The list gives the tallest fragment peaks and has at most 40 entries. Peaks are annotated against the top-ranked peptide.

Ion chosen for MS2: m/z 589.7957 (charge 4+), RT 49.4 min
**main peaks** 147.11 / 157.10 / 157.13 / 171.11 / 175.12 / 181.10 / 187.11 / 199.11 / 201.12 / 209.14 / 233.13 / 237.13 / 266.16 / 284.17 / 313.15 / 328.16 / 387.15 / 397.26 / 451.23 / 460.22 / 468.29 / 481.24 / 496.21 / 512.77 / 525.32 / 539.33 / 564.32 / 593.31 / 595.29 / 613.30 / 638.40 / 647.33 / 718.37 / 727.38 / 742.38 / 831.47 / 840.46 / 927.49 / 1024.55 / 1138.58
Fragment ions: 1024.55 (y10) | 460.22 (internal PTFN) | 284.17 (y2) | 539.33 (y5) | 171.11 (internal AV) | 840.46 (y8) | 595.29 (b8-H2O) | 199.11 (internal PT) | 512.77 (y10 2+) | 181.10 (internal PT-H2O) | 266.16 (y2-H2O) | 742.38 (y14 2+) | 613.30 (b8) | 468.29 (y4) | 927.49 (y9) | 638.40 (y6) | 147.11 (y1) | 1138.58 (y11) | 387.15 (internal PSSD) | 187.11 (internal VS) | 397.26 (y3) | 313.15 (internal PGSA)
Peptide matches: {"GGPGSAVSPYPTFNPSSDVAALHK": 0.98}
Mods: none
Precursor error: +1.8 ppm
Intensity explained: 61%
Backbone bonds with an ion: 12 of 23
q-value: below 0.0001
From protein: Annexin A1 (ANXA1, P04083)
Likely also present: HVEVQVFGDHHGNAVYLFER (4+), giving 175.12 (y1) | 237.13 (b2) | 451.23 (y3) | 564.32 (y4) | 593.31 (b5) | 727.38 (y5)

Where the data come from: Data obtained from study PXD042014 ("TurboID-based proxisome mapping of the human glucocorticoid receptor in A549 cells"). The origin of the sample is Homo sapiens. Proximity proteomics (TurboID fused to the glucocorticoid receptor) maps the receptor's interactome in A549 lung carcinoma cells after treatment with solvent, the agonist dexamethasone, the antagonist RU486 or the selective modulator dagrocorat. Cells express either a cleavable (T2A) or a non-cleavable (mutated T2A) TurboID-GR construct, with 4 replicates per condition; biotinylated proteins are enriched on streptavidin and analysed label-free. Sample details: strain: A549; material: cells; extract: streptavidin pull-down of biotinylated proteins. The peptides result from digestion with trypsin. Instrument and fragmentation method: Q Exactive HF, HCD.